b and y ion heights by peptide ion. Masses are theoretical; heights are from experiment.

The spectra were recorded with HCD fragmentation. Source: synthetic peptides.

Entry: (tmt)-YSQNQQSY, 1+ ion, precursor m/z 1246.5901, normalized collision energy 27
* 393.234 ... 29 <b1>
* 397.172 ... 2 <y3>
* 480.266 ... 18 <b2>
* 525.230 ... 2 <y4>
* 608.324 ... 40 <b3>
* 639.273 ... 3 <y5>
* 722.367 ... 46 <b4>
* 767.332 ... 2 <y6>
* 850.426 ... 76 <b5>
* 854.364 ... 8 <y7>
* 978.484 ... 100 <b6>
* 1065.516 ... 70 <b7>

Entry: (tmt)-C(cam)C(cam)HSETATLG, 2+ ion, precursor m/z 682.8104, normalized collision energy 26
* 189.123 ... 6 <y2>
* 290.171 ... 6 <y3>
* 452.186 ... 19 <b5++>
* 502.710 ... 32 <b6++>
* 538.229 ... 53 <b7++>
* 588.752 ... 100 <b8++>
* 645.294 ... 15 <b9++>
* 687.290 ... 8 <b3>
* 774.322 ... 6 <b4>
* 903.365 ... 8 <b5>

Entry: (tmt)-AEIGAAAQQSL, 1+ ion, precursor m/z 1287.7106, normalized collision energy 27
* 219.134 ... 1 <y2>
* 301.207 ... 9 <b1>
* 347.193 ... 3 <y3>
* 430.250 ... 42 <b2>
* 475.251 ... 4 <y4>
* 543.334 ... 66 <b3>
* 546.288 ... 2 <y5>
* 600.355 ... 29 <b4>
* 671.393 ... 66 <b5>
* 688.362 ... 2 <y7>
* 742.430 ... 100 <b6>
* 745.384 ... 10 <y8>
* 813.467 ... 96 <b7>
* 858.468 ... 9 <y9>
* 941.525 ... 94 <b8>
* 987.511 ... 7 <y10>
* 1069.584 ... 86 <b9>
* 1156.616 ... 51 <b10>